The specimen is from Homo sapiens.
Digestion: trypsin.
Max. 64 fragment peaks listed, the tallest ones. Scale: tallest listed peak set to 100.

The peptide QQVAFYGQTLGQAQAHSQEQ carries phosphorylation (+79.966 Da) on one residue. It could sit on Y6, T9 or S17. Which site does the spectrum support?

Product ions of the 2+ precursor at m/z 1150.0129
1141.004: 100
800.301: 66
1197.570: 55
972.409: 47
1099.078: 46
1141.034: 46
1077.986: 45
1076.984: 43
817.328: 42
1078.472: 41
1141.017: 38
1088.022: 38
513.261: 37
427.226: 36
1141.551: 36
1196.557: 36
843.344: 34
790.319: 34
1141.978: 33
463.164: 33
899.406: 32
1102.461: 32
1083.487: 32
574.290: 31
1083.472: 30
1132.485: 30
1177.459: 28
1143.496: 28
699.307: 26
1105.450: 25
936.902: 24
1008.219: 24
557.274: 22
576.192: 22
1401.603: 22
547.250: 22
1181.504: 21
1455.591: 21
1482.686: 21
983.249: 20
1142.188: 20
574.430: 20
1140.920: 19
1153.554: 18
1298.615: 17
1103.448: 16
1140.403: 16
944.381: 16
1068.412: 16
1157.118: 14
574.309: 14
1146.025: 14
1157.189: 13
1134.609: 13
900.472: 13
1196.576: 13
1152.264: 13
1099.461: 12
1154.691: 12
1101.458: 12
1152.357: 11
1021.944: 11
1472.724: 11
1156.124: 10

Localized to Y6: QQVAFY(ph)GQTLGQAQAHSQEQ. b6 at 817.328 and y14 at 1482.686 will fit Y6 but will not fit T9. Supporting ion data: b6 at 817.328, y10 at 1083.487 and y11 at 1196.557. Fit: Y6, not S17.

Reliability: 99%
Ion assignments: 1141.004 = p-H2O^2 | 800.301 = b6-NH3 | 972.409 = y17^2 | 1076.984 = b19^2 | 817.328 = b6 | 427.226 = b4 | 1196.557 = y11 | 1083.487 = y10 | 574.290 = b5 | 699.307 = y6 | 936.902 = y16^2 | 557.274 = b5-NH3 | 1401.603 = b12 | 1482.686 = y14 | 1103.448 = b9 | 1021.944 = y18^2